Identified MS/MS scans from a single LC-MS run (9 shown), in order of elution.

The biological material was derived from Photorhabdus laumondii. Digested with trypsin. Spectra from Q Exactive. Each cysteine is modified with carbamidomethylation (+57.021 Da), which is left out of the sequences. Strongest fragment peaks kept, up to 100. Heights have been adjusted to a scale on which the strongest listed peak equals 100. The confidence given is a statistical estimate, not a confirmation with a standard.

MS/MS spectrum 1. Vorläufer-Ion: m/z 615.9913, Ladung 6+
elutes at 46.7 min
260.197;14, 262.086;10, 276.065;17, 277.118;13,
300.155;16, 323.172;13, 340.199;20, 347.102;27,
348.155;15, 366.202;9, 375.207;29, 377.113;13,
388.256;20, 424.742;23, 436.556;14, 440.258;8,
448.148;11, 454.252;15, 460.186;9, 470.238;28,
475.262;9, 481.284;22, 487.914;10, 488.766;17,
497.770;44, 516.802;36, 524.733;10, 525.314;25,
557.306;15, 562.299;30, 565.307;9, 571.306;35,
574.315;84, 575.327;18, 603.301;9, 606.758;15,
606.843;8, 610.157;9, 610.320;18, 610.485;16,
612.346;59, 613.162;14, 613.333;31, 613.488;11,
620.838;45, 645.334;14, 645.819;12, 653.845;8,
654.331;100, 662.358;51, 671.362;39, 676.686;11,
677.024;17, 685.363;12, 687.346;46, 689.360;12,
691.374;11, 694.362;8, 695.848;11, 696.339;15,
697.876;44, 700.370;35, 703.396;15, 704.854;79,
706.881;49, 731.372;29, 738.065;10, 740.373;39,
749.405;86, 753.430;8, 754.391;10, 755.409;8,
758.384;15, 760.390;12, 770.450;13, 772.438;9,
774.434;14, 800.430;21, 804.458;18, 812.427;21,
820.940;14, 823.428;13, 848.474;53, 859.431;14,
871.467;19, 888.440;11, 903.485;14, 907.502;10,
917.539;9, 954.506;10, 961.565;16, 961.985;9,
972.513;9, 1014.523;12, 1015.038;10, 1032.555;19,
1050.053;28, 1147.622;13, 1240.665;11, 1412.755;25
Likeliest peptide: KLAELTNHSFVTAPNKFEALATCDALVHSHGALK
How sure: almost certain
PTMs: only the fixed ones
Formula: C164H260N46O49S
Precursor mass error: +1.4 ppm
Taxon: Photorhabdus laumondii
Residues whose order the peaks leave open: K1-H8, K16-E18, G31-A32, L33-K34
Fragment assignments: 260.197 y2 | 262.086 internal TC | 276.065 internal CD | 277.118 internal FE | 300.155 internal DAL | 340.199 internal PNK | 347.102 internal CDA | 348.155 internal FEA | 366.202 y7-18^2 | 375.207 y7^2 | 377.113 internal TCD | 388.256 y4 | 424.742 y8^2 | 436.556 y12^3 | 448.148 internal ATCD | 454.252 b8^2 | 460.186 internal CDAL | 470.238 y13^3 | 481.284 y9^2 | 488.766 b9-18^2 | 497.770 b9^2 | 516.802 y10^2 | 525.314 y5 | 562.299 b10-18^2 | 565.307 y11-18^2 | 571.306 b10^2 | 574.315 y11^2 | 612.346 y6 | 620.838 b11^2 | 645.819 y12-17^2 | 654.331 y12^2 | 662.358 b12-18^2 | 671.362 b12^2 | 676.686 b18^3 | 677.024 b18^3 13C | 687.346 internal PNKFEA | 695.848 y13-18^2 | 696.339 y13-17^2 | 697.876 b13-18^2 | 700.370 b19^3 | 704.854 y13^2 | 706.881 b13^2 | 738.065 b20^3 | 740.373 y14^2 | 749.405 y7 | 755.409 b14^2 | 760.390 y21^3 | 812.427 b15^2 | 823.428 y16-18^2 | 848.474 y8 | 888.440 y17-17^2 | 907.502 b8 | 961.565 y9 | 1014.523 b18^2 | 1015.038 b18^2 13C | 1050.053 b19^2 | 1147.622 y11 | 1240.665 b11 | 1412.755 b13

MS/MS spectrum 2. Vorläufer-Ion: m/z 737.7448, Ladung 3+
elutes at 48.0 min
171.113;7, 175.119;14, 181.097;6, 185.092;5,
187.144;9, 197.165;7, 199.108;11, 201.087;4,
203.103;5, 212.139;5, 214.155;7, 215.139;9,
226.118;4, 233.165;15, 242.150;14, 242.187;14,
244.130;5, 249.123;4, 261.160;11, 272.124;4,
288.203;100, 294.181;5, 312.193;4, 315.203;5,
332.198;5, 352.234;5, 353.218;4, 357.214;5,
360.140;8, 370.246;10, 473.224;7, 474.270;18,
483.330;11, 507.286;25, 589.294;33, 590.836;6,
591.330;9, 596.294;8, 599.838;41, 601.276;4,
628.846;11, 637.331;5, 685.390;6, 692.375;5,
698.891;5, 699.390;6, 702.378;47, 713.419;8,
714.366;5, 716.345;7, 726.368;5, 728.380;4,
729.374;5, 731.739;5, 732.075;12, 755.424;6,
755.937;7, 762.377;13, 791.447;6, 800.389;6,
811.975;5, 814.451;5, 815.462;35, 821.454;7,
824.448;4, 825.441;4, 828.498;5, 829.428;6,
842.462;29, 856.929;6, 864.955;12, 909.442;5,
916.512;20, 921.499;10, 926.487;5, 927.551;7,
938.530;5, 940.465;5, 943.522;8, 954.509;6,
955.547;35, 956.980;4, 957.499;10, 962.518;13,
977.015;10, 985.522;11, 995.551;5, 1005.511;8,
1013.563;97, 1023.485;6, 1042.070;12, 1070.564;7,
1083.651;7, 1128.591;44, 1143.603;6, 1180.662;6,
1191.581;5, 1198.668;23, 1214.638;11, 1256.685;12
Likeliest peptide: KLQITEEIKDPTLIDADLR
How sure: almost certain
PTMs: none
Formula: C97H167N25O33
Precursor mass error: -1.5 ppm
Taxon: Photorhabdus laumondii
Residues whose order the peaks leave open: T5-E6, A16-D17
Fragment assignments: 175.119 y1 | 181.097 internal PT-18 | 187.144 internal IT-28 | 199.108 internal PT | 214.155 internal LQ-28 | 215.139 internal IT | 233.165 b4-18^2 | 242.150 internal LQ | 242.187 b2 | 244.130 internal KD | 288.203 y2 | 294.181 internal PTL-18 | 312.193 internal PTL | 352.234 b3-18 | 353.218 b3-17 | 357.214 b6^2 | 360.140 internal TEE | 370.246 b3 | 473.224 internal ITEE | 474.270 y4 | 483.330 b4 | 507.286 y9^2 | 589.294 y5 | 590.836 b10-18^2 | 591.330 b10-17^2 | 599.838 b10^2 | 628.846 y11^2 | 685.390 y12^2 | 698.891 b12^2 | 699.390 b12^2 13C | 702.378 y6 | 713.419 b6 | 731.739 parent-18^3 | 732.075 parent-17^3 | 755.424 b13^2 | 755.937 b13^2 13C | 811.975 b14^2 | 815.462 y7 | 824.448 b7-18 | 825.441 b7-17 | 842.462 b7 | 864.955 y15^2 | 916.512 y8 | 921.499 y16^2 | 927.551 a8 | 955.547 b8 | 962.518 b17^2 | 977.015 y17-17^2 | 985.522 y17^2 | 995.551 y9-18 | 1013.563 y9 | 1042.070 y18^2 | 1083.651 b9 | 1128.591 y10 | 1180.662 b10-18 | 1198.668 b10 | 1256.685 y11
Apparently also in the isolation window: IGNPANFPDVEFR (2+, m/z 738.37): 171.113 b2 | 714.366 b7 | 762.377 y6 | 909.442 y7 | 1023.485 y8 | 1191.581 y10

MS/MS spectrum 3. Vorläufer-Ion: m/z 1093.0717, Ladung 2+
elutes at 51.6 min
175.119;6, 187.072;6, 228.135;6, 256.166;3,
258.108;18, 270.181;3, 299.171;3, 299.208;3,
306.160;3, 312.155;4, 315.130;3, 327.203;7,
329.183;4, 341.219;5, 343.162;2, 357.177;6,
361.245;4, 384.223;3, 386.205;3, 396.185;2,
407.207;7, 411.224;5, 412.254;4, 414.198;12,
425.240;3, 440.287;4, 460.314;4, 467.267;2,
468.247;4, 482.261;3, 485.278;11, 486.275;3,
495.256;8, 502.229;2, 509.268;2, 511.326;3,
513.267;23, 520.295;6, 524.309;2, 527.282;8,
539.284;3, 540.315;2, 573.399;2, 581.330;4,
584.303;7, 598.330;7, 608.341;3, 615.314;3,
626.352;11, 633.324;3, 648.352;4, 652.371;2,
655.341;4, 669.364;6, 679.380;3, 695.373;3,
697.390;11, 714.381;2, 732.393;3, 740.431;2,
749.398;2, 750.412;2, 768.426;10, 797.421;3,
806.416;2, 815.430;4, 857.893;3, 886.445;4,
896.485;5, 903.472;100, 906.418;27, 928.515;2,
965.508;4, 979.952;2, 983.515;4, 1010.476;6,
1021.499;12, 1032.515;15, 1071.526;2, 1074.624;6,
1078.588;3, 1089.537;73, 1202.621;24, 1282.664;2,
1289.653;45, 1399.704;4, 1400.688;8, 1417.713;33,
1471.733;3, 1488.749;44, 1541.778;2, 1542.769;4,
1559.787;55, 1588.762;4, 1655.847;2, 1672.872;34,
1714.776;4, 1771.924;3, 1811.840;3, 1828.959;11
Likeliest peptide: GEAVGVIAAQSIGEPGTQLTMR
How sure: almost certain
PTMs: none
Formula: C92H157N27O32S
Precursor mass error: +3.7 ppm
Taxon: Photorhabdus laumondii
Residues whose order the peaks leave open: G1-E2
Fragment assignments: 175.119 y1 | 187.072 b2 | 228.135 internal AVG | 256.166 internal VGV | 258.108 b3 | 270.181 internal GVI | 306.160 y2 | 327.203 internal AVGV | 329.183 a4 | 341.219 internal GVIA | 357.177 b4 | 384.223 internal IAAQ | 386.205 a5 | 396.185 b5-18 | 407.207 y3 | 414.198 b5 | 485.278 a6 | 486.275 a6 13C | 495.256 b6-18 | 513.267 b6 | 520.295 y4 | 608.341 b7-18 | 626.352 b7 | 648.352 y5 | 679.380 b8-18 | 697.390 b8 | 740.431 a9 | 749.398 y6 | 750.412 b9-18 | 768.426 b9 | 806.416 y7 | 896.485 b10 | 903.472 y8 | 965.508 b11-18 | 983.515 b11 | 1032.515 y9 | 1071.526 y10-18 | 1078.588 b12-18 | 1089.537 y10 | 1202.621 y11 | 1282.664 b14 | 1289.653 y12 | 1399.704 y13-18 | 1400.688 y13-17 | 1417.713 y13 | 1471.733 y14-17 | 1488.749 y14 | 1541.778 y15-18 | 1542.769 y15-17 | 1559.787 y15 | 1655.847 y16-17 | 1672.872 y16 | 1771.924 y17 | 1828.959 y18

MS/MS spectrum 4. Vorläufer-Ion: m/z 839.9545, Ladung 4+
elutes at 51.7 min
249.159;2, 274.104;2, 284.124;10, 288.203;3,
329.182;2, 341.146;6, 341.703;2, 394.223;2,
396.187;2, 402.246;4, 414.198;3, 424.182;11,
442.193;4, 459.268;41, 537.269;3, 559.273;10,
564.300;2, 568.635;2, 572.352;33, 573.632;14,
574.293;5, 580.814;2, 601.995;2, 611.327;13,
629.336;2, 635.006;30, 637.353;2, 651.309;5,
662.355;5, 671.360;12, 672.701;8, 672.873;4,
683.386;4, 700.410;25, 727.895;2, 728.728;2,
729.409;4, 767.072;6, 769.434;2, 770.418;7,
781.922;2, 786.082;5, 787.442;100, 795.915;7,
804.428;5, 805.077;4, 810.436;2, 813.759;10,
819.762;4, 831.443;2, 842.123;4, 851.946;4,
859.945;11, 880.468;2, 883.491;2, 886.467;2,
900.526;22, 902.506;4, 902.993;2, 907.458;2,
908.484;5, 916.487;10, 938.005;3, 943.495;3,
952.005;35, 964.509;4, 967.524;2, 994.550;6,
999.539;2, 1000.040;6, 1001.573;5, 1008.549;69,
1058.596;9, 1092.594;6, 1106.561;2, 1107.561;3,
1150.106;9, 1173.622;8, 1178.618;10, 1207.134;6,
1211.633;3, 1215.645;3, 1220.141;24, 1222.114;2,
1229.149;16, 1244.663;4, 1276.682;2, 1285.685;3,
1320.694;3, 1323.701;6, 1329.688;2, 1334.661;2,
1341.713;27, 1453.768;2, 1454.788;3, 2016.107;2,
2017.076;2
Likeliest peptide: SLKDDIRPVVSNEHQLALPADGTISQLGNIR
How sure: almost certain
PTMs: none
Formula: C144H242N44O48
Precursor mass error: +1.2 ppm
Taxon: Photorhabdus laumondii
Residues whose order the peaks leave open: S1-D5, I6-E13, I30-R31
Fragment assignments: 274.104 internal DGT | 284.124 internal PAD | 288.203 y2 | 329.182 internal ISQ | 341.146 internal PADG | 394.223 y7^2 | 402.246 y3 | 442.193 internal PADGT | 459.268 y4 | 559.273 b5 | 572.352 y5 | 573.632 b15^3 | 611.327 b16^3 | 635.006 b17^3 | 662.355 y13-18^2 | 671.360 y13^2 | 672.701 b18^3 | 683.386 y6-17 | 700.410 y6 | 727.895 y14^2 | 728.728 b20^3 | 767.072 b21^3 | 769.434 y7-18 | 770.418 y7-17 | 786.082 b22^3 | 787.442 y7 | 795.915 b14^2 | 819.762 b23^3 | 859.945 b15^2 | 886.467 b25^3 | 900.526 y8 | 908.484 b8-17 | 916.487 b16^2 | 943.495 b17-17^2 | 952.005 b17^2 | 999.539 b18-18^2 | 1000.040 b18-17^2 | 1001.573 y9 | 1008.549 b18^2 | 1058.596 y10 | 1092.594 b20^2 | 1150.106 b21^2 | 1173.622 y11 | 1178.618 b22^2 | 1220.141 b23-18^2 | 1229.149 b23^2 | 1244.663 y12 | 1276.682 b24-18^2 | 1285.685 b24^2 | 1320.694 b25-17^2 | 1323.701 y13-18 | 1341.713 y13 | 1453.768 b13 | 1454.788 y14

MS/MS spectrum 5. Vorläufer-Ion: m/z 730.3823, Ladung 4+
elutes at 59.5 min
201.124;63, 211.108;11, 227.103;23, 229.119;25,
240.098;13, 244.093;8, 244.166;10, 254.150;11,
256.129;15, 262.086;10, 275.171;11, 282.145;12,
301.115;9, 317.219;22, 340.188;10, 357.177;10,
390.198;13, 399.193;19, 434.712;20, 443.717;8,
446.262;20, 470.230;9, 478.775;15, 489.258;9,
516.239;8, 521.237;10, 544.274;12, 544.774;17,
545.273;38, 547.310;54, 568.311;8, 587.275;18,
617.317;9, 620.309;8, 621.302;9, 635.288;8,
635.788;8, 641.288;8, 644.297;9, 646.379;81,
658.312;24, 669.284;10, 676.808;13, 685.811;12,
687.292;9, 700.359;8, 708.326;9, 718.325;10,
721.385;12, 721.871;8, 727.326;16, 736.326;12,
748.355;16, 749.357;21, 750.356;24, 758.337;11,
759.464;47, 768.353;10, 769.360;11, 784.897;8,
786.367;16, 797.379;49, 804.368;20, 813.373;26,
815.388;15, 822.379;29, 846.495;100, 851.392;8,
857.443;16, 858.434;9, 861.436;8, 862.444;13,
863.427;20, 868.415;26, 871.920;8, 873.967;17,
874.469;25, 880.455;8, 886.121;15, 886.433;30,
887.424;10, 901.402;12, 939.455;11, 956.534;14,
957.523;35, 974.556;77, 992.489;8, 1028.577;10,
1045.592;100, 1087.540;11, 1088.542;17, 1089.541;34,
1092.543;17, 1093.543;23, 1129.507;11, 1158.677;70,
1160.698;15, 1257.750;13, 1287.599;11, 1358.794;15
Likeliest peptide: EVASKANDAAGDGTTTATVLAQSIVTEGLK
How sure: almost certain
PTMs: none
Formula: C122H208N34O48
Precursor mass error: +4.1 ppm
Taxon: Photorhabdus laumondii
Residues whose order the peaks leave open: E1-V2, A3-N7, A10-D12, G13-T14, T15-A17, G28-K30
Fragment assignments: 201.124 a2 | 211.108 b2-18 | 229.119 b2 | 244.093 internal AGD | 282.145 b3-18 | 301.115 internal AND | 317.219 y3 | 399.193 b8-18^2 | 434.712 b9-18^2 | 443.717 b9^2 | 446.262 y4 | 470.230 b10-18^2 | 478.775 y9-18^2 | 547.310 y5 | 568.311 b6-18 | 635.288 b14-18^2 | 635.788 b14-17^2 | 644.297 b14^2 | 646.379 y6 | 685.811 b15-18^2 | 700.359 b7 | 759.464 y7 | 797.379 b8-18 | 815.388 b8 | 822.379 b18-18^2 | 846.495 y8 | 858.434 a9 | 868.415 b9-18 | 871.920 b19-18^2 | 886.433 b9 | 887.424 b9 13C | 939.455 b10-18 | 957.523 y9-17 | 974.556 y9 | 1045.592 y10 | 1129.507 b12 | 1158.677 y11 | 1257.750 y12 | 1358.794 y13

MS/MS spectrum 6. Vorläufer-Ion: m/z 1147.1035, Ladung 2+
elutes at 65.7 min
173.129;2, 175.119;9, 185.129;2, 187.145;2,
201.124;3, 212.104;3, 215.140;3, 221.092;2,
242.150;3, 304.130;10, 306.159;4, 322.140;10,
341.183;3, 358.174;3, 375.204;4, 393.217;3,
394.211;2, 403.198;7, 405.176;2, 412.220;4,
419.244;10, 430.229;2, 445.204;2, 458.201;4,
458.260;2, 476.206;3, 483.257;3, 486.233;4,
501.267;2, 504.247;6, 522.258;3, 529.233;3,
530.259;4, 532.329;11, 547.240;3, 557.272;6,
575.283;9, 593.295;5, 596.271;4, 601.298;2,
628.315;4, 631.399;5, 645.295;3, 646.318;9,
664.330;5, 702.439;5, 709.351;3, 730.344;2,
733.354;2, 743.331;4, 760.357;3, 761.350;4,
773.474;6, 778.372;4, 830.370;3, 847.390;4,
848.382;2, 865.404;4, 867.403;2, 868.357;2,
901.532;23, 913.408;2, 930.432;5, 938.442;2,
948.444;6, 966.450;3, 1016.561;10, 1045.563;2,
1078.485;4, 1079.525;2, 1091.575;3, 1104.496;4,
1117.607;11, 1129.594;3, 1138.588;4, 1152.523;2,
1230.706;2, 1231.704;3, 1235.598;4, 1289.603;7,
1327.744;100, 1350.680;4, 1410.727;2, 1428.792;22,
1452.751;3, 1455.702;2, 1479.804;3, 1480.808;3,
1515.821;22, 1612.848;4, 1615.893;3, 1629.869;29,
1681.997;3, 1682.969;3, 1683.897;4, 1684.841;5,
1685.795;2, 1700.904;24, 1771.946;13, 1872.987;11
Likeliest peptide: YGTVTAANSTPLTDGAAAVILMR
How sure: almost certain
PTMs: none
Formula: C99H165N27O33S
Precursor mass error: +6.1 ppm
Taxon: Photorhabdus laumondii
Residues whose order the peaks leave open: Y1-G2, G15-A16
Fragment assignments: 173.129 internal TV-28 | 175.119 y1 | 187.145 internal LT-28 | 201.124 internal TV | 215.140 internal LT | 221.092 b2 | 242.150 internal AAV | 304.130 b3-18 | 306.159 y2 | 322.140 b3 | 358.174 internal TAAN | 403.198 b4-18 | 419.244 y3 | 504.247 b5-18 | 522.258 b5 | 532.329 y4 | 575.283 b6-18 | 593.295 b6 | 631.399 y5 | 646.318 b7-18 | 664.330 b7 | 702.439 y6 | 760.357 b8-18 | 761.350 b8-17 | 773.474 y7 | 778.372 b8 | 847.390 b9-18 | 848.382 b9-17 | 865.404 b9 | 901.532 y9 | 948.444 b10-18 | 966.450 b10 | 1016.561 y10 | 1117.607 y11 | 1138.588 parent-17^2 | 1230.706 y12 | 1231.704 y12 13C | 1327.744 y13 | 1428.792 y14 | 1515.821 y15 | 1612.848 y16-17 | 1629.869 y16 | 1683.897 y17-17 | 1700.904 y17 | 1771.946 y18 | 1872.987 y19

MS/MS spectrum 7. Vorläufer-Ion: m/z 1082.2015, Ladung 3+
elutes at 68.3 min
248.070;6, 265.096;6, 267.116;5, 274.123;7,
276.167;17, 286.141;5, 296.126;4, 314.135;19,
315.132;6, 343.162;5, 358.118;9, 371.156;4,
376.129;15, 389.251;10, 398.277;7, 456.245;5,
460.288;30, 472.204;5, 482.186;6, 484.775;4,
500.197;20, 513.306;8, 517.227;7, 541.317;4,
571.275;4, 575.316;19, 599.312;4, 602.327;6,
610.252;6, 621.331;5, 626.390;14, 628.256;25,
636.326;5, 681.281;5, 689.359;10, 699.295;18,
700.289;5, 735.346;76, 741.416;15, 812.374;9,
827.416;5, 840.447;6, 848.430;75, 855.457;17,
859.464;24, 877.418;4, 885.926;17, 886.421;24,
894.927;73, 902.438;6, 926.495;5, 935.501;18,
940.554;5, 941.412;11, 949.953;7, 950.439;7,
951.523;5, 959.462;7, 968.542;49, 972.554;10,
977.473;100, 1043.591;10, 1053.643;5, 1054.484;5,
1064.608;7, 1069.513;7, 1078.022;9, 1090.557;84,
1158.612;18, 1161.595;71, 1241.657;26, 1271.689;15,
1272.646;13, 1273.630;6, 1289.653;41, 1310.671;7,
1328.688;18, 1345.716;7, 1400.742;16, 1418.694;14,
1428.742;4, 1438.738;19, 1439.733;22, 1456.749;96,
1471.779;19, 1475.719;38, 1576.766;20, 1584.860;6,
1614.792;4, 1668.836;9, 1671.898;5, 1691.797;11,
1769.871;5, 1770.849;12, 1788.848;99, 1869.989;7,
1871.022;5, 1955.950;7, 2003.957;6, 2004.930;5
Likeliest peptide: KLGVDIDNLLCSQPDTGEQALEICDALTR
How sure: almost certain
PTMs: only the fixed ones
Formula: C135H226N38O50S2
Precursor mass error: +2.3 ppm
Taxon: Photorhabdus laumondii
Residues whose order the peaks leave open: K1-V4, T28-R29
Fragment assignments: 248.070 internal CS | 274.123 internal LC | 276.167 y2 | 296.126 internal PDT-18 | 314.135 internal PDT | 315.132 internal GEQ | 343.162 internal IDN | 358.118 internal CSQ-18 | 371.156 internal PDTG | 376.129 internal CSQ | 389.251 y3 | 398.277 b4 | 456.245 internal IDNL | 460.288 y4 | 484.775 b9^2 | 500.197 internal PDTGE | 513.306 b5 | 541.317 b10^2 | 575.316 y5 | 621.331 b11^2 | 626.390 b6 | 628.256 internal PDTGEQ | 636.326 y11-18^2 | 735.346 y6 | 741.416 b7 | 848.430 y7 | 855.457 b8 | 885.926 y16-18^2 | 886.421 y16-17^2 | 894.927 y16^2 | 940.554 a9 | 949.953 y17-18^2 | 950.439 y17-17^2 | 951.523 b9-17 | 959.462 y8-18 | 968.542 b9 | 977.473 y8 | 1064.608 b10-17 | 1069.513 b20-17^2 | 1078.022 b20^2 | 1090.557 y9 | 1161.595 y10 | 1241.657 b11 | 1289.653 y11 | 1310.671 b12-18 | 1328.688 b12 | 1418.694 y12 | 1428.742 a13 | 1438.738 b13-18 | 1439.733 b13-17 | 1456.749 b13 | 1475.719 y13 | 1576.766 y14 | 1668.836 b15 | 1691.797 y15 | 1769.871 b16 | 1770.849 y16-18 | 1788.848 y16 | 1955.950 b18

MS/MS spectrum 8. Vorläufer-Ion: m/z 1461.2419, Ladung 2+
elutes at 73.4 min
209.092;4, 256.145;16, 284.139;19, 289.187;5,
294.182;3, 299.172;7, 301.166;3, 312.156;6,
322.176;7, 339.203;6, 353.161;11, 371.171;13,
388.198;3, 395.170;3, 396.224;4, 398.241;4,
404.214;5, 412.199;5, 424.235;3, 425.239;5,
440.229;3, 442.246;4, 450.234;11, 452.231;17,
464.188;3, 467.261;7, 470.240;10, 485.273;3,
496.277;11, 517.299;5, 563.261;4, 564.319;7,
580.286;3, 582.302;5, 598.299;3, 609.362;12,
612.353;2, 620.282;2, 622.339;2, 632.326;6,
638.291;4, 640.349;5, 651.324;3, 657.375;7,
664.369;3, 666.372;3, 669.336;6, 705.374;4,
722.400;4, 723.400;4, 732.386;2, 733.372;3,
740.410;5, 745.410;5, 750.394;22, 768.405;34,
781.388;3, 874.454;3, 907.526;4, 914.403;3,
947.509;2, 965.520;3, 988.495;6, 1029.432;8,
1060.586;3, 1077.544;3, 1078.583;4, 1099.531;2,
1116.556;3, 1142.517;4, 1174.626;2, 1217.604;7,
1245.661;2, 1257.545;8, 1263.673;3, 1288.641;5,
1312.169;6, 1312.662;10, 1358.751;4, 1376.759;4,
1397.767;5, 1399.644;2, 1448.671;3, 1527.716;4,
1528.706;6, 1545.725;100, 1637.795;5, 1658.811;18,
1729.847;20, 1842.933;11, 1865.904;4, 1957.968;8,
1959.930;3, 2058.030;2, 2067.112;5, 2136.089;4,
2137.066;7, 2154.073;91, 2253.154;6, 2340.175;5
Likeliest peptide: GLQPWSVPVDIALPCATQNELDLDAAK
How sure: almost certain
PTMs: only the fixed ones
Formula: C129H205N33O42S
Precursor mass error: +1.8 ppm
Taxon: Photorhabdus laumondii
Residues whose order the peaks leave open: G1-Q3, P8-V9, A25-K27
Fragment assignments: 256.145 internal PW-28 | 284.139 internal PW | 289.187 y3 | 299.172 b3 | 312.156 internal PVD | 339.203 internal LQP | 353.161 internal PWS-18 | 371.171 internal PWS | 396.224 b4 | 404.214 y4 | 412.199 internal QPW | 425.239 internal PVDI | 470.240 internal PWSV | 496.277 internal PVDIA | 517.299 y5 | 582.302 b5 | 609.362 internal PVDIAL | 632.326 y6 | 651.324 b6-18 | 666.372 internal PWSVPV | 669.336 b6 | 740.410 a7 | 745.410 y7 | 750.394 b7-18 | 768.405 b7 | 874.454 y8 | 988.495 y9 | 1077.544 y20^2 | 1099.531 y10-17 | 1116.556 y10 | 1174.626 b11-18 | 1217.604 y11 | 1245.661 b12-18 | 1263.673 b12 | 1288.641 y12 | 1312.169 y24^2 | 1312.662 y24^2 13C | 1358.751 b13-18 | 1376.759 b13 | 1448.671 y13 | 1527.716 y14-18 | 1528.706 y14-17 | 1545.725 y14 | 1658.811 y15 | 1729.847 y16 | 1842.933 y17 | 1957.968 y18 | 2137.066 y20-17 | 2154.073 y20 | 2253.154 y21 | 2340.175 y22

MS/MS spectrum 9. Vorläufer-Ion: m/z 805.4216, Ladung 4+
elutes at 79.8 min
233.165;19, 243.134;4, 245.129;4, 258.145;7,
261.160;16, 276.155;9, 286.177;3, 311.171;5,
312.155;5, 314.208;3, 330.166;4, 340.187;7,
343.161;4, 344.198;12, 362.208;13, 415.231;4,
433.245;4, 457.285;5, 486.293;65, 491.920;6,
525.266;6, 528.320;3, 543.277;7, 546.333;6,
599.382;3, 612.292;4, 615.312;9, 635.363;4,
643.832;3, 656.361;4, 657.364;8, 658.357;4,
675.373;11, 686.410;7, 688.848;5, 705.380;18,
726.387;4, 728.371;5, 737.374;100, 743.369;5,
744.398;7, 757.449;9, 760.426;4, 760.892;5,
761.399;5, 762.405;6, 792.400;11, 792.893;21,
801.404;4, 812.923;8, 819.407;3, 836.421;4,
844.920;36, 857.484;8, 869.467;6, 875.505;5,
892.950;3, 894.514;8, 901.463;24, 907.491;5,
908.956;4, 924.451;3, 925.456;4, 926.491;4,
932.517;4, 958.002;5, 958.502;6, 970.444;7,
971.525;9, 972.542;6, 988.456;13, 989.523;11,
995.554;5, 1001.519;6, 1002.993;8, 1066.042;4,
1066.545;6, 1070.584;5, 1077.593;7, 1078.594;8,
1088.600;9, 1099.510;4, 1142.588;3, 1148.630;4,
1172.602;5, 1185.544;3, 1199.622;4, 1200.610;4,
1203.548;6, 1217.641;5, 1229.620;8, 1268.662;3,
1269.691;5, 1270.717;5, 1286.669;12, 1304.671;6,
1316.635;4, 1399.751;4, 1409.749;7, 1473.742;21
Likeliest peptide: LFTLAESLGGVESLISQPFSM[Oxidation]THASIPLEK
How sure: almost certain
PTMs: oxidation on M21
Formula: C145H232N34O46S
Precursor mass error: -0.2 ppm
Taxon: Photorhabdus laumondii
Residues whose order the peaks leave open: L1-F2, L4-A5, P27-L28, E29-K30
Fragment assignments: 233.165 a2 | 243.134 internal LE | 245.129 internal PF | 258.145 y2-18 | 261.160 b2 | 276.155 y2 | 286.177 internal TLA | 312.155 internal ESL-18 | 314.208 internal SLI | 330.166 internal ESL | 340.187 internal PLE | 343.161 internal GGVE | 344.198 b3-18 | 362.208 b3 | 433.245 internal FTLA | 457.285 b4-18 | 486.293 y4 | 491.920 y13^3 | 528.320 b5-18 | 546.333 b5 | 599.382 y5 | 615.312 y11^2 | 657.364 b6-18 | 658.357 b6-18 13C | 675.373 b6 | 686.410 y6 | 688.848 y12^2 | 705.380 y13-64^2 | 728.371 y13-18^2 | 737.374 y13^2 | 744.398 b7-18 | 757.449 y7 | 762.405 b7 | 792.400 y14-18^2 | 792.893 y14-17^2 | 801.404 y14^2 | 812.923 y15-64^2 | 844.920 y15^2 | 857.484 b8-18 | 869.467 y16-64^2 | 892.950 y16-17^2 | 894.514 y8 | 901.463 y16^2 | 932.517 b9 | 958.002 y17^2 | 958.502 y17^2 13C | 971.525 b10-18 | 972.542 b10-18 13C | 989.523 b10 | 995.554 y9 | 1001.519 y18^2 | 1066.042 y19^2 | 1066.545 y19^2 13C | 1070.584 b11-18 | 1078.594 y10-64 | 1088.600 b11 | 1142.588 y10 | 1172.602 y22^2 | 1199.622 b12-18 | 1200.610 b12-18 13C | 1217.641 b12 | 1229.620 y11 | 1286.669 b13-18 | 1304.671 b13 | 1399.751 b14-18 | 1409.749 y13-64 | 1473.742 y13